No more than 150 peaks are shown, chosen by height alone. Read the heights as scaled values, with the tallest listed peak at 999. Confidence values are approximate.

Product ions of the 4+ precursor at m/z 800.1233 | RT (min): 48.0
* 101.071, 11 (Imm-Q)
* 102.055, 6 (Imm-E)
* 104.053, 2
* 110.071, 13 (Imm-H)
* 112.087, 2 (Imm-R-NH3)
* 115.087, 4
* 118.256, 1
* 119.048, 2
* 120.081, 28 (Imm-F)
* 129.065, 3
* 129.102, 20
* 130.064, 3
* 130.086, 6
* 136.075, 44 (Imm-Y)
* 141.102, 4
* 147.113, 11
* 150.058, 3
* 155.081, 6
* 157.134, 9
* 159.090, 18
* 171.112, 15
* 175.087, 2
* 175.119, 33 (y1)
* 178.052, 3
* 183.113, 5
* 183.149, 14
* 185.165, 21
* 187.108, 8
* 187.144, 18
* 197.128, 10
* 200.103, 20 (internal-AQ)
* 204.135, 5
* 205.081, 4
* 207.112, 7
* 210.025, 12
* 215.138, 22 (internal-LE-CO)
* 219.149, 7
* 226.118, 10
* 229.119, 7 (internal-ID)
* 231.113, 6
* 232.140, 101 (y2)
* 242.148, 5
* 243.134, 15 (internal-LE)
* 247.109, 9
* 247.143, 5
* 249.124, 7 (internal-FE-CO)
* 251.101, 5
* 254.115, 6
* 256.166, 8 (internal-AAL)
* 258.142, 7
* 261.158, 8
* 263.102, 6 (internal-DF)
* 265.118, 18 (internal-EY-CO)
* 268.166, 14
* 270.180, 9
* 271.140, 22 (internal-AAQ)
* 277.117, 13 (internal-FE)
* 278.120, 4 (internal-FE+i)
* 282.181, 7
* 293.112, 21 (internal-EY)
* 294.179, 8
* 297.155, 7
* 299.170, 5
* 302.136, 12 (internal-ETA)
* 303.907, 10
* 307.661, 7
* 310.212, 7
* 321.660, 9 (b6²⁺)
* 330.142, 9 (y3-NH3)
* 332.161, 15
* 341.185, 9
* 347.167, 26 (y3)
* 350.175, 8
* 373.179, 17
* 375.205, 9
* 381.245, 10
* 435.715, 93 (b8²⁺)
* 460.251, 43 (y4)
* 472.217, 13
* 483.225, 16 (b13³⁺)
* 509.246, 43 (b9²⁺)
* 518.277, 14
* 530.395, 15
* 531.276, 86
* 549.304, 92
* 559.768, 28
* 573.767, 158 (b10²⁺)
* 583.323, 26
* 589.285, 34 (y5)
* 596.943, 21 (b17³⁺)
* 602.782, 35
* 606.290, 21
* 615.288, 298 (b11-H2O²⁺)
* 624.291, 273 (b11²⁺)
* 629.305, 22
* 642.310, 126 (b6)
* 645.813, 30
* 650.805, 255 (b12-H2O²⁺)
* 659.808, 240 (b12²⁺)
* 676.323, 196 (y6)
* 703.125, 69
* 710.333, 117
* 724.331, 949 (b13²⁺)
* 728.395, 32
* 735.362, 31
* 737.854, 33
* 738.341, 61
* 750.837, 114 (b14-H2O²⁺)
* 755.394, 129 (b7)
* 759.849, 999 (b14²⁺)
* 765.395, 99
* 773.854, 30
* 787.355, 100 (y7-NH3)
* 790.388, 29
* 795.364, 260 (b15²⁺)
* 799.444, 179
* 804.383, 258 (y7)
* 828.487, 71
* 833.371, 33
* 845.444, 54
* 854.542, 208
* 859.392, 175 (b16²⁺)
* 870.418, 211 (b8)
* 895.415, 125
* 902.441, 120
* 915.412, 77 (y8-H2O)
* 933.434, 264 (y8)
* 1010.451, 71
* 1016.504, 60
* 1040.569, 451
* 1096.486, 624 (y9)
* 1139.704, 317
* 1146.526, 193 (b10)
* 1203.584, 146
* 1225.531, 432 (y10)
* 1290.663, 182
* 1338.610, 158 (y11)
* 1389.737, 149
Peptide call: SRGFGHIDFETAEAAQAALEYEQSELDGR
Match confidence: very high, 99%
Could also be: none
Modifications: none | Formula: C137H205N39O50 | Calculated monoisotopic mass: 3196.4697 Da | Precursor error: -1.8 ppm | Explained intensity: 67% | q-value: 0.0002 | Precursor neutral mass: 3196.464 Da | Order taken from the database: S1-H6

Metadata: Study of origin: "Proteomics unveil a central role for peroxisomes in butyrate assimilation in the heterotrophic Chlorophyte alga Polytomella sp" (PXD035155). The biological source of the sample is Polytomella sp. SAG 198.80. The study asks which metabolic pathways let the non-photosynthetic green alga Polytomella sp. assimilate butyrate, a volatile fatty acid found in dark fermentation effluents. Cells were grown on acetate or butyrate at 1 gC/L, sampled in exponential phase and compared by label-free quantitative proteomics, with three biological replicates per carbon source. Sample conditions: strain: SAG 198.80; material: cells; medium: HAP medium with acetate (1 gC/L); time: exponential growth phase. The enzyme used for digestion was trypsin. The instrument in this experiment was Q Exactive HF.